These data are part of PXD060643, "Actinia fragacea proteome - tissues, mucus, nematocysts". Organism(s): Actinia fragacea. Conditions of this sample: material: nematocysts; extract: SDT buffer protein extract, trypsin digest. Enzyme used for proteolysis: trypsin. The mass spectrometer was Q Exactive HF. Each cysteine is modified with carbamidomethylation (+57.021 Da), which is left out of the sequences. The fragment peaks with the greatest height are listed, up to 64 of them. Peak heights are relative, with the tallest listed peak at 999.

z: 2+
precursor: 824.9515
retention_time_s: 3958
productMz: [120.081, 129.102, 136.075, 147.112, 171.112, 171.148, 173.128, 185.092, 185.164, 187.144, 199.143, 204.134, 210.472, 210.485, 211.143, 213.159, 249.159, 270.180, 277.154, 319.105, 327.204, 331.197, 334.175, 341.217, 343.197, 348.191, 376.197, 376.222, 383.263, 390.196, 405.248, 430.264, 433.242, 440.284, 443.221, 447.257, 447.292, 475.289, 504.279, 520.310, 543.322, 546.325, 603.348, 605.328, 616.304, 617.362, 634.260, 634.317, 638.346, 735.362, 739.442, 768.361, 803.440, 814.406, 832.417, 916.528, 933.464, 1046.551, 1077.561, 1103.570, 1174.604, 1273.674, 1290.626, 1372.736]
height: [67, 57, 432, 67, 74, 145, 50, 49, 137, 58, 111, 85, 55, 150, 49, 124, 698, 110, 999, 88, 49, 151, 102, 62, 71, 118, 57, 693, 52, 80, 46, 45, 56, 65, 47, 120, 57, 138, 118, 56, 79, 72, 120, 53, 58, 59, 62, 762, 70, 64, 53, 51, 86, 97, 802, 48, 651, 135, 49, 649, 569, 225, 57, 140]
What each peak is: 147.112 y1 | 204.134 y2 | 390.196 y4 | 634.317 y6 | 735.362 y7 | 832.417 y8 | 933.464 y9 | 1046.551 y10 | 1103.570 y11 | 1174.604 y12 | 1273.674 y13 | 1372.736 y14 | 277.154 b2 | 376.222 b3 | 475.289 b4 | 546.325 b5 | 603.348 b6 | 129.102 y1-H2O | 616.304 y6-H2O | 814.406 y8-H2O | 249.159 a2 | 447.292 a4 | 171.112 internal-VA | 171.148 internal-VV-CO | 185.164 internal-IV-CO | 199.143 internal-VV | 213.159 internal-IV | 270.180 internal-VVA | 327.204 internal-VVAG | 341.217 internal-VAGI | 343.197 internal-AGIT | 383.263 internal-IVVA | 120.081 imm F | 136.075 imm Y
Best hit: YIVVAGITPTPFGEGK
Est. probability: 99%
Alternatives: none
PTMs: none
Formula: C78H121N17O22
Intensity explained: 80%
Bond coverage: 12 of 15
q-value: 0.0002
Protein match: C-1-tetrahydrofolate synthase, cytoplasmic (LOC116289095, A0A6P8HH08)
Measured neutral mass: 1647.888 Da
Residues whose order the peaks leave open: Y1-I2, P11-F12, G13-E14